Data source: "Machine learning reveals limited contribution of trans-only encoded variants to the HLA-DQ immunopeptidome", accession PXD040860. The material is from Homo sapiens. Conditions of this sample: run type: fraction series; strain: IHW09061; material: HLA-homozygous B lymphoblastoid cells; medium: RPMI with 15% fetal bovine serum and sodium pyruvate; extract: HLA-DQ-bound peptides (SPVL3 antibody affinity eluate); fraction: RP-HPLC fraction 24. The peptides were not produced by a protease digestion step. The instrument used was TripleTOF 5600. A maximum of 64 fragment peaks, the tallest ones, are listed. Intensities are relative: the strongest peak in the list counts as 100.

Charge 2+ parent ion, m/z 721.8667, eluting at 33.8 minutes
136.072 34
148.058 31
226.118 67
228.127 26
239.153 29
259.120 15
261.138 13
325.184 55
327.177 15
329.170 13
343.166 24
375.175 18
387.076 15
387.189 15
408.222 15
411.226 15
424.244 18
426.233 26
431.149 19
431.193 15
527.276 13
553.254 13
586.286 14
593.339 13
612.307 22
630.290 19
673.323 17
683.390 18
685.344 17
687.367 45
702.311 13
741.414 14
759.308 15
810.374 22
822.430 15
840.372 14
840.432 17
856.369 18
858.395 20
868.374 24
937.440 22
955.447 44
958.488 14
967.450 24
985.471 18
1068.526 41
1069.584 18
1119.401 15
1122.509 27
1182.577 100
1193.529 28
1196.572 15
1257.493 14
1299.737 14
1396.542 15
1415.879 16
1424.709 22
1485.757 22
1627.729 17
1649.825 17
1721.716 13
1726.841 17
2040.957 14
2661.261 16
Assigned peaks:
148.06: y1 +E
261.14: y2 +L
325.18: b3 +VPQ
424.24: b4 +V
840.43: b7 +TWE
955.45: b8 +D
1068.53: b9 +I
1182.58: b11 +GG
937.44: b8-H2O
426.23: int PQVT
612.31: int PQVTW
Interpretation: VPQVTWEDIGGLE
Estimated probability: 0.98
PTMs: none | Formula: C65H99N15O22 | Precursor error: +6.9 ppm | Backbone bonds with an ion: 7 of 12 | Observed mass: 1441.719 Da